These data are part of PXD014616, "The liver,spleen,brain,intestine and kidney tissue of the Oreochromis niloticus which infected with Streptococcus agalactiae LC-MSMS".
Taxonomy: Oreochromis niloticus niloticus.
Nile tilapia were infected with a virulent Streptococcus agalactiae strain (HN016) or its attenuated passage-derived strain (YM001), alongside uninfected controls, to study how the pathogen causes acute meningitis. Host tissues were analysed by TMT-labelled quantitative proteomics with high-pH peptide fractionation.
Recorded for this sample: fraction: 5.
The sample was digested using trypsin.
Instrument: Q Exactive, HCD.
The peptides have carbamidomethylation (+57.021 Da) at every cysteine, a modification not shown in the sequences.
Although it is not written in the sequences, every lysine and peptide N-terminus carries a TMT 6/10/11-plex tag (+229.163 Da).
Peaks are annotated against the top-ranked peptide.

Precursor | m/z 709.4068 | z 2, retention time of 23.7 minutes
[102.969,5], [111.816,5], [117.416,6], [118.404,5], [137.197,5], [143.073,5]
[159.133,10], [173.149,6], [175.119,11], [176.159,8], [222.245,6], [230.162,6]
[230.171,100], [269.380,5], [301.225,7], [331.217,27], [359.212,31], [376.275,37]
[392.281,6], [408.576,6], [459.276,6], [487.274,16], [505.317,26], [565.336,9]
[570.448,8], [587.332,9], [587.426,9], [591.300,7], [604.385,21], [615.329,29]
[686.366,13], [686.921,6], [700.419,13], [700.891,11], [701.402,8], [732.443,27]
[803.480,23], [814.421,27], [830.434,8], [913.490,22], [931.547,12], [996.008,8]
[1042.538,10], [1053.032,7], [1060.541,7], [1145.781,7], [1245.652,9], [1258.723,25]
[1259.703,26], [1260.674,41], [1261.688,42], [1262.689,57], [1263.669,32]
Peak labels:
- cleaved tag, 230.171
- a1, 331.217
- b1, 359.212
- y1, 376.275
- a2, 459.276
- b2, 487.274
- y2, 505.317
- a3, 587.332
- y3, 604.385
- b3, 615.329
- b4, 686.366
- precursor-NH3 2+, 700.891
- y4, 732.443
- y5, 803.480
- b5, 814.421
- b6, 913.490
- y6, 931.547
- b7, 1042.538
Top hit: EQQAQVEK (prob. 99%)
Mods: only the fixed ones; Molecular formula: C55[13C]8H106N14[15N]2O20; Precursor mass error: +0.9 ppm; Share of listed intensity explained: 51%; Bond coverage: 7 of 7; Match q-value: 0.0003; Protein: Splicing factor 3b, subunit 2 (SF3B2, I3K5N9); Observed mass: 1416.799 Da